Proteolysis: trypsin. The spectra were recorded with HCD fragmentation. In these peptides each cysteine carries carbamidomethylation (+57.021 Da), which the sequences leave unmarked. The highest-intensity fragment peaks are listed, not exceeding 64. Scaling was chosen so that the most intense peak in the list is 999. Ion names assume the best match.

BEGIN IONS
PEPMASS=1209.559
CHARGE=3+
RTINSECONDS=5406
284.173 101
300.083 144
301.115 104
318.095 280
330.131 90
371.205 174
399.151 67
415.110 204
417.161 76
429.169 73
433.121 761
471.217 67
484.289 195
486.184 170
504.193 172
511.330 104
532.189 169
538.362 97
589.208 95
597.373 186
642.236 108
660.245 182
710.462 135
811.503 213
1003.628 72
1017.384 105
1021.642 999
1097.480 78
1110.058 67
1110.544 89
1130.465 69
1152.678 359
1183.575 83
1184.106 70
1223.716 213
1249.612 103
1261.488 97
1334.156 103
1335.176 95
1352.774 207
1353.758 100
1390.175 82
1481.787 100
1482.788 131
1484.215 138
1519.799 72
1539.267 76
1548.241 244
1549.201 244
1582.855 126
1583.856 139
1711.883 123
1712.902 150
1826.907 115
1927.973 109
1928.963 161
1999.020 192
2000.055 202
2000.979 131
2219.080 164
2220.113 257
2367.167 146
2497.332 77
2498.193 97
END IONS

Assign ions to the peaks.
| m/z | ion |
|---|---|
| 284.173 | y2 +HK |
| 371.205 | y3 +S |
| 484.289 | y4 +L |
| 597.373 | y5 +L |
| 710.462 | y6 +L |
| 811.503 | y7 +T |
| 1021.642 | y9 +PL |
| 511.330 | y9(2+) |
| 1152.678 | y10 +M |
| 1223.716 | y11 +A |
| 1352.774 | y12 +E |
| 1481.787 | y13 +E |
| 1582.855 | y14 +T |
| 1711.883 | y15 +E |
| 1826.907 | y16 +D |
| 1927.973 | y17 +T |
| 1999.020 | y18 +A |
| 2219.080 | y20 +GY |
| 1110.058 | y20(2+) |
| 1183.575 | y21(2+) +F |
| 1334.156 | y24(2+) +GIM |
| 1484.215 | y27(2+) +GDQ |
| 1548.241 | y29(2+) +GA |
| 318.095 | b3 +DSD |
| 433.121 | b4 +D |
| 532.189 | b5 +V |
| 589.208 | b6 +G |
| 660.245 | b7 +A |
| 1017.384 | b11 |
| 1130.465 | b12 +I |
| 1261.488 | b13 +M |
| 1003.628 | y9-H2O |
| 300.083 | b3-H2O |
| 415.110 | b4-H2O |
| 642.236 | b7-H2O |
| 504.193 | a5 |
| 301.115 | int(GDQ) |
| 330.131 | int(DDV) |
| 417.161 | int(SDDV) |
| 538.362 | int(PLTLL) |
| 1482.788 | y13 iso1 |
| 1583.856 | y14 iso1 |
| 1928.963 | y17 iso1 |

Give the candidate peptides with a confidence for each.
1) DSDDVGAGDQGIMFGYATDETEEAMPLTLLLSHK (prob. 99%)

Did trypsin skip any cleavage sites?
No missed cleavages.

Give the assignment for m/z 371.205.
What appears at m/z 371.205 is y3, namely the last 3 residues (SHK), charge 1+.

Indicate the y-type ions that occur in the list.
y2, y3, y4, y5, y6, y7, y9, y10, y11, y12, y13, y14, y15, y16, y17, y18, y20, y21, y24, y27 and y29.